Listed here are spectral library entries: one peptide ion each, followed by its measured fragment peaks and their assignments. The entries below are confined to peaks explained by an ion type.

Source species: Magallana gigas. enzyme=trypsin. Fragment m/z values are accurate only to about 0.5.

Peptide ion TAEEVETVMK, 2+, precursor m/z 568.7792
[173.08,11] (b2)
[274.19,69] (a3)
[302.13,13] (b3)
[431.21,13] (b4)
[478.31,23] (y4)
[482.84,22] (y8^2+)
[512.26,20] (b5-H2O)
[518.32,14] (y9^2+)
[530.18,20] (b5)
[607.56,100] (y5)
[608.37,43] (y5 13C)
[659.38,10] (b6)
[689.47,40] (y6-NH3)
[706.43,18] (y6)
[835.51,31] (y7)
[836.40,11] (y7 13C)
[964.46,53] (y8)
[965.40,25] (y8 13C)
Posterior probability: 99%